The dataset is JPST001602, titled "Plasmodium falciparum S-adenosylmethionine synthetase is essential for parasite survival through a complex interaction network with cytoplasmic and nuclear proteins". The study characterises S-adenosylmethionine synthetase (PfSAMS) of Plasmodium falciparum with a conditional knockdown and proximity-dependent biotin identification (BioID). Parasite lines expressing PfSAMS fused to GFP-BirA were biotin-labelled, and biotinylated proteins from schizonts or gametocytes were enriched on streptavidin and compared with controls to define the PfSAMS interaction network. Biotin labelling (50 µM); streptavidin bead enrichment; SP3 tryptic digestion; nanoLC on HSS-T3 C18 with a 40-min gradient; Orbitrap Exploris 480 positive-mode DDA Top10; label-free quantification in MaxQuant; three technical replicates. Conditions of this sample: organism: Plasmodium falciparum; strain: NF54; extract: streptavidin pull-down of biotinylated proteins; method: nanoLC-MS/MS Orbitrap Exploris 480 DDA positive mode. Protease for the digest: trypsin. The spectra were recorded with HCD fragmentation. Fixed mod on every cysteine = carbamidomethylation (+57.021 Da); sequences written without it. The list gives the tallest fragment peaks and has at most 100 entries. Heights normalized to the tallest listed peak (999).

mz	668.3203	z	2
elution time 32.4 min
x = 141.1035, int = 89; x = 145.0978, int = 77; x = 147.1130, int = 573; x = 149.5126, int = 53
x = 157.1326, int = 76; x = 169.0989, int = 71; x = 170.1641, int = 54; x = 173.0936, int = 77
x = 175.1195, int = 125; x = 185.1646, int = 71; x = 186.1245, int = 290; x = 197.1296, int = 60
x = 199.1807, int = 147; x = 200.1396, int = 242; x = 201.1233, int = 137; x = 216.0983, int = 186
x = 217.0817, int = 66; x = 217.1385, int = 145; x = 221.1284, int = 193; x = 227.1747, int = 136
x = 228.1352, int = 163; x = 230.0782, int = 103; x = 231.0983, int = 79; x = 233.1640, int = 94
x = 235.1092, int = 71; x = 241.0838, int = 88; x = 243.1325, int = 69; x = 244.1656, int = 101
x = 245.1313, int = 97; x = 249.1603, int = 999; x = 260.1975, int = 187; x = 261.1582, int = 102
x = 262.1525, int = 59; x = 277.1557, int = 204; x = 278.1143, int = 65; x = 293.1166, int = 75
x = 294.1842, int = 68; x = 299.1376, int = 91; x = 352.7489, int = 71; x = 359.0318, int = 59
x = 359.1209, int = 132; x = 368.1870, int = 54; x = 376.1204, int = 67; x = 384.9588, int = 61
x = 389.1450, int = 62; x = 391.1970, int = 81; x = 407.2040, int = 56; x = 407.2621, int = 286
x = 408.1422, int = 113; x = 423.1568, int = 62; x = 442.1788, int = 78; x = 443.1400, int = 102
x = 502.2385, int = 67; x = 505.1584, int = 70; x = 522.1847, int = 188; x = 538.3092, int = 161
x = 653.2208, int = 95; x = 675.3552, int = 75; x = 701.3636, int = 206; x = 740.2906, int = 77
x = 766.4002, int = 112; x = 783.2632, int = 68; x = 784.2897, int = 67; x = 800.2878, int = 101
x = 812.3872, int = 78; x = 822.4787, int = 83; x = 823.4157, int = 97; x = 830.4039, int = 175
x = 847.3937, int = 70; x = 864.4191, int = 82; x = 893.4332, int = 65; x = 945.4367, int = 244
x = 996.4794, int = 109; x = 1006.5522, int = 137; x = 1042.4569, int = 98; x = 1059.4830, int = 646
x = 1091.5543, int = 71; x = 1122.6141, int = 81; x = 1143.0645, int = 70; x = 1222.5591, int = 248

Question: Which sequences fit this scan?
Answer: LYNDEYMFLK
P(correct): 0.99
Competing matches: nothing close

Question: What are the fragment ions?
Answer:
  147.1130 y1
  230.0782 int ND
  233.1640 int FL-CO
  249.1603 a2
  260.1975 y2
  261.1582 int FL
  277.1557 b2
  278.1143 int YN
  359.1209 int NDE
  391.1970 b3
  407.2040 y6-NH3²⁺
  407.2621 y3
  408.1422 int DEY
  442.1788 int YMF
  522.1847 int YNDE
  538.3092 y4
  701.3636 y5
  812.3872 y6-H2O
  830.4039 y6
  945.4367 y7
  1042.4569 y8-NH3
  1059.4830 y8
  1222.5591 y9

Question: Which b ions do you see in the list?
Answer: b2 and b3.

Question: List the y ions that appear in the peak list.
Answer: y1, y2, y3, y4, y5, y6, y7, y8 and y9.

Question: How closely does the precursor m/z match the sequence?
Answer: The m/z should be 668.3181 in theory, so the error is +3.3 ppm.

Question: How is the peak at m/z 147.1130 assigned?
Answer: m/z 147.1130 is due to y1, that is, the last residue (K), charge 1+.